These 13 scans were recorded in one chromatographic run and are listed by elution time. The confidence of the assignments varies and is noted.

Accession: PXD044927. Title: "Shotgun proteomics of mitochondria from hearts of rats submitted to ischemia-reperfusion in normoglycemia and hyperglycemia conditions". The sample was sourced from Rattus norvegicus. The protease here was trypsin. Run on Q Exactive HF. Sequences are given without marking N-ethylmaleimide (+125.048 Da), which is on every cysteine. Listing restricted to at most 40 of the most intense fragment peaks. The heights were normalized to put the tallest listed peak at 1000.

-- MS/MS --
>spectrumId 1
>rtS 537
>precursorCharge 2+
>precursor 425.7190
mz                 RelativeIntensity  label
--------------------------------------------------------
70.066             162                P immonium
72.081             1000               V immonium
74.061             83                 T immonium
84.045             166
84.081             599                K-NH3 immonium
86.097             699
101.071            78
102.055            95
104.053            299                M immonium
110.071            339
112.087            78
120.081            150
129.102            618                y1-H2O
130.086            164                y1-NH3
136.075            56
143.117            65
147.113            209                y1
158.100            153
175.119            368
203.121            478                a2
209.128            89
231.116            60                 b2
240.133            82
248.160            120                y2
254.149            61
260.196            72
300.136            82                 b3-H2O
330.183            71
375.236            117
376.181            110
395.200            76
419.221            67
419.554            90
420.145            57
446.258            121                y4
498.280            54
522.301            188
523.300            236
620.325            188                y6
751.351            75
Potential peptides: {"MVSSPTTK": 0.70}

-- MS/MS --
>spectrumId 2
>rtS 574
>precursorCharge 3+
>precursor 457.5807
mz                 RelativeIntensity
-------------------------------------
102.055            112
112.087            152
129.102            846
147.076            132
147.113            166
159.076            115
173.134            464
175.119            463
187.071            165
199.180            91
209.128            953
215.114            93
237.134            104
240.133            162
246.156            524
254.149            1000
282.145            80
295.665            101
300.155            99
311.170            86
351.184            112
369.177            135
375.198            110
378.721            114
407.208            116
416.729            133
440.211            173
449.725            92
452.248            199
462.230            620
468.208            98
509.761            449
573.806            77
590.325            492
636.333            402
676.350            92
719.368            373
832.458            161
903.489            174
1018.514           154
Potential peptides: unassigned

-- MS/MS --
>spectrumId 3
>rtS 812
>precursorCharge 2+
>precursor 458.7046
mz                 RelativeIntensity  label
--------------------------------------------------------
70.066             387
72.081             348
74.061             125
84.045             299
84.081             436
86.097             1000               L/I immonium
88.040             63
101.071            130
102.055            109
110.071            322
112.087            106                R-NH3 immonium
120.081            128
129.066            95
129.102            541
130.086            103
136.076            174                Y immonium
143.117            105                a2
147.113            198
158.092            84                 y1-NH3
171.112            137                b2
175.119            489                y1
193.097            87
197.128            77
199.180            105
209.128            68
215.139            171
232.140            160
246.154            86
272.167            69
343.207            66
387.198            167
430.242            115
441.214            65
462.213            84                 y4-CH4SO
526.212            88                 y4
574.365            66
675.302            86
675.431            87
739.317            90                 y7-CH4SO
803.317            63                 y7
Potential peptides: {"LGGYGM(+15.99)M(+15.99)R": 0.60}

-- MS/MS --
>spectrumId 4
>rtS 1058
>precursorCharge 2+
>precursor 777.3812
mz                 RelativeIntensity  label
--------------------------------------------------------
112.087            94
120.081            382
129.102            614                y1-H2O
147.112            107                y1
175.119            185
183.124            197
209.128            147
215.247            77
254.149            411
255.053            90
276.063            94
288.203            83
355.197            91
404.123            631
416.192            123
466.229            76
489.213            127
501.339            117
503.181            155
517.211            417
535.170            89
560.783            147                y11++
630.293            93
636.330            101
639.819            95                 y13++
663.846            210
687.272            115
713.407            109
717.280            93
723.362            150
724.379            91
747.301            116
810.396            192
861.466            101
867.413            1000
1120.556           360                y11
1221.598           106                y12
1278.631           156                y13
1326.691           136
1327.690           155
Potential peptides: {"KM(+15.99)GTSGTTQPETATK": 0.50}

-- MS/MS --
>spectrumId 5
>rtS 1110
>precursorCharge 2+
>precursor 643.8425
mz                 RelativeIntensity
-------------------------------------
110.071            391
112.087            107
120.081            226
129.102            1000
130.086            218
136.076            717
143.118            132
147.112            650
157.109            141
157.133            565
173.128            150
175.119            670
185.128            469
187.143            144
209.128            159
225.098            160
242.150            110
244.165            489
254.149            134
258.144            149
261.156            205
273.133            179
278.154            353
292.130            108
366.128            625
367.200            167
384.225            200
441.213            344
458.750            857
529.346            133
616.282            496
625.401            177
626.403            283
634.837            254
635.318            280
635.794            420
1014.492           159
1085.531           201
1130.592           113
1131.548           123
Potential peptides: none found

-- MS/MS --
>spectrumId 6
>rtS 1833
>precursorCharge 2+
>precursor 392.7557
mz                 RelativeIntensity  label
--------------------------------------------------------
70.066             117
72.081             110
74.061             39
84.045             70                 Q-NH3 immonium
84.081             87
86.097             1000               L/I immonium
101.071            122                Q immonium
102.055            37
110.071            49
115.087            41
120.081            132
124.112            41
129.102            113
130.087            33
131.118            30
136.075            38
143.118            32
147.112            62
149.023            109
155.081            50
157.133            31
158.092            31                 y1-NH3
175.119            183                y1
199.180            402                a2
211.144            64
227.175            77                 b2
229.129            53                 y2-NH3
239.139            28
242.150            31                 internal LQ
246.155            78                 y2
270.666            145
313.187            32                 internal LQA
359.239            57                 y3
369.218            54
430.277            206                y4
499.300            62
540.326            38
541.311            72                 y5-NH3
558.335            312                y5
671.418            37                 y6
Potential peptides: {"LLQAIAR": 0.95}
Modifications: none
Mass error: +0.2 ppm
Explained intensity: 64%

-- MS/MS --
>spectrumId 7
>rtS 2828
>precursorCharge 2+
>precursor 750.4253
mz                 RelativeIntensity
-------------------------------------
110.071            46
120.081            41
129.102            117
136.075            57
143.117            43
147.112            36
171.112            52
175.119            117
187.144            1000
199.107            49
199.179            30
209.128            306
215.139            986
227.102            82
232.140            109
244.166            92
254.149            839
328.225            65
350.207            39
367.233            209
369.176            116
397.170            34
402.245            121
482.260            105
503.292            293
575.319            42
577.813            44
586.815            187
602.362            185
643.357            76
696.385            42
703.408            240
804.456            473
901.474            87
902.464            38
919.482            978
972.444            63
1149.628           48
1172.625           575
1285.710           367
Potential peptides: no reliable match

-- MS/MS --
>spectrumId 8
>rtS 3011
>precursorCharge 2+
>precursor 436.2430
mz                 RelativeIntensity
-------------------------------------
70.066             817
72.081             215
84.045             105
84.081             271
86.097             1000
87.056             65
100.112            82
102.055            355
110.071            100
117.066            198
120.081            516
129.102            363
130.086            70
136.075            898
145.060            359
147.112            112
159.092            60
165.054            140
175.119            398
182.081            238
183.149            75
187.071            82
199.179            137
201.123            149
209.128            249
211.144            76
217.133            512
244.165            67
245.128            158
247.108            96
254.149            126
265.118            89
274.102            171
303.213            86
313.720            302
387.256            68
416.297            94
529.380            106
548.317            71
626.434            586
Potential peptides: no confident match

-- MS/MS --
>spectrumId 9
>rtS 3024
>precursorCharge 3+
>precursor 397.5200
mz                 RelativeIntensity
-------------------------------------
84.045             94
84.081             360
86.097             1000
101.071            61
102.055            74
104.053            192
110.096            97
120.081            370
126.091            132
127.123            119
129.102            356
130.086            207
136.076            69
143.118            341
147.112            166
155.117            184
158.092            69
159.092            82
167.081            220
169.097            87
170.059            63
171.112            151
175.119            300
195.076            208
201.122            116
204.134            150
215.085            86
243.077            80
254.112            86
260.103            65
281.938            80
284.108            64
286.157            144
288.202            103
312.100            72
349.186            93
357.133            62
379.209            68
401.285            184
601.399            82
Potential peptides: no peptide assigned

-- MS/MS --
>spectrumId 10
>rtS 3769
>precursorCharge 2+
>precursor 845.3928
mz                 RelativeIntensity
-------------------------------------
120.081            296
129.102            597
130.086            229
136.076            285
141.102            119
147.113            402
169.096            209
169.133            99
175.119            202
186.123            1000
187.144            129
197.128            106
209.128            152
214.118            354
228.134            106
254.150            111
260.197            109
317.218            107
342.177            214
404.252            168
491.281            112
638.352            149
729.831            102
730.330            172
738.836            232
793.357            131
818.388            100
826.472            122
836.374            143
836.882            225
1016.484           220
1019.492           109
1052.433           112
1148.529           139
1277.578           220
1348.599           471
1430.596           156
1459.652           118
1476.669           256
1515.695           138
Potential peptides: unassigned

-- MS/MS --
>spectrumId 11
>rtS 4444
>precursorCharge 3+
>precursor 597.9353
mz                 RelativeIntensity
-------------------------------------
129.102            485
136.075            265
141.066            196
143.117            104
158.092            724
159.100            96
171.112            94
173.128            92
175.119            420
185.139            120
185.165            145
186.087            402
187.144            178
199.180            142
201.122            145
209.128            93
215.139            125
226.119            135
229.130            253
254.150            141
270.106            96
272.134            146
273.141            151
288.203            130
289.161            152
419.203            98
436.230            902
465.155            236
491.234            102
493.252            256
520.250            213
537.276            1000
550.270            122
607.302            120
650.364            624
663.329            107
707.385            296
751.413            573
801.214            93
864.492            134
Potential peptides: unknown

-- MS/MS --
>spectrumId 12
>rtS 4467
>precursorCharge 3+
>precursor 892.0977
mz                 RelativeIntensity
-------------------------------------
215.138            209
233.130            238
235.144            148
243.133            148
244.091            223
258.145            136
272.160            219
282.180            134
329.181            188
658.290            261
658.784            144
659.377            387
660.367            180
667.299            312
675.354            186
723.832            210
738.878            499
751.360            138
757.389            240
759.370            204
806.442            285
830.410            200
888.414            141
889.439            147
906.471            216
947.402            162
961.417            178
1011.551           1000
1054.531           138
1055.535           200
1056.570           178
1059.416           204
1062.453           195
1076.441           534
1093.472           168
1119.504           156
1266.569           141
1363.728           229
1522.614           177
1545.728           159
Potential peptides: unknown

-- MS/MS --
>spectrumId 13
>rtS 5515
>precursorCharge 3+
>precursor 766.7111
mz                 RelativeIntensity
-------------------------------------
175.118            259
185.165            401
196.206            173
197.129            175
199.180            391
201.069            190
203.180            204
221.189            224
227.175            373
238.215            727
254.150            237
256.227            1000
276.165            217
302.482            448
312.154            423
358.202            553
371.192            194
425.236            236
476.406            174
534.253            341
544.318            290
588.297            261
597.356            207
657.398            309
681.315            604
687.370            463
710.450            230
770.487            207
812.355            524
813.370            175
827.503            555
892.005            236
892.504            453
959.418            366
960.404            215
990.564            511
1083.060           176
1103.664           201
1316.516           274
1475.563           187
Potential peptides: unknown